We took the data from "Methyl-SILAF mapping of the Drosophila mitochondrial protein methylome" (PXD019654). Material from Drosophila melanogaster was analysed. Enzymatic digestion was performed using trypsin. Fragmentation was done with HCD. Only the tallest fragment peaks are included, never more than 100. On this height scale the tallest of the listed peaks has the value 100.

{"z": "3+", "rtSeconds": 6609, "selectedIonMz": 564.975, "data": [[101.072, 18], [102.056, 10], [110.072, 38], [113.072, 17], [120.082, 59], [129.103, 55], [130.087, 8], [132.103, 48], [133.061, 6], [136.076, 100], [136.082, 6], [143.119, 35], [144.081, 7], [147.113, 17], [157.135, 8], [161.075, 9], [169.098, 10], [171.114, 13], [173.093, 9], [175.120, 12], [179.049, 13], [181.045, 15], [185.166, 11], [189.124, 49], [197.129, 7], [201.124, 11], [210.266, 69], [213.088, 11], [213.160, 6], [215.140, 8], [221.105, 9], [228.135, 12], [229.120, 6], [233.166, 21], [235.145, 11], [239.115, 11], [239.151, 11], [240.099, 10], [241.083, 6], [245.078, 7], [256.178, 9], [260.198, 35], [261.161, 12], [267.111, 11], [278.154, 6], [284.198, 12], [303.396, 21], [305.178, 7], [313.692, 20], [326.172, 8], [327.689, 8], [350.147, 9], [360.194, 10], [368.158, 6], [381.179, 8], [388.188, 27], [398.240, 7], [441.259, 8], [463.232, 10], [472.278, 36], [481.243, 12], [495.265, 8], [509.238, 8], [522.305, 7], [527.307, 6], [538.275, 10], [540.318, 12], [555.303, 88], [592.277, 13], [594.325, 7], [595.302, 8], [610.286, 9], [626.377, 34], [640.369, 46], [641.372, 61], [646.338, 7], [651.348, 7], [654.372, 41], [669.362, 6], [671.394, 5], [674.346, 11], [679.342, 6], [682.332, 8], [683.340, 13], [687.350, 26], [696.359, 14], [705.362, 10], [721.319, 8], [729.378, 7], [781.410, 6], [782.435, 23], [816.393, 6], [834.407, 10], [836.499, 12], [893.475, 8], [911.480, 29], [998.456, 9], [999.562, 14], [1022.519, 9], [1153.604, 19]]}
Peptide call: VRQGNVQELEHTIGL (0.99)
PTMs: none | Formula: C72H121N23O24 | Bonds covered: 11 of 14 | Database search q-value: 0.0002 | Source protein: aldehyde dehydrogenase (NAD(+)) (Aldh7A1, Q8SXQ1) | Organism: Drosophila melanogaster | Measured neutral mass: 1691.903 Da | Residues whose order the peaks leave open: V1-R2, Q3-G4, H11-T12
Peaks accounted for: 132.103 = y1+, 189.124 = y2+, 540.318 = y5+, 669.362 = y6+, 256.178 = b2+, 441.259 = b4+, 555.303 = b5+, 278.154 = b5++, 654.372 = b6+, 327.689 = b6++, 782.435 = b7+, 911.480 = b8+, 1153.604 = b10+, 696.359 = b12++, 781.410 = b14++, 171.114 = y2-H2O+, 284.198 = y3-H2O+, 522.305 = y5-H2O+, 651.348 = y6-H2O+, 1022.519 = y9-NH3+, 646.338 = y12-H2O++, 239.151 = b2-NH3+, 120.082 = b2-NH3++, 538.275 = b5-NH3+, 687.350 = b12-H2O++, 527.307 = a5+, 626.377 = a6+, 350.147 = int(EHT-H2O), 368.158 = int(EHT), 481.243 = int(LEHT), 509.238 = int(ELEH), 101.072 = immonium Q, 102.056 = immonium E, 110.072 = immonium H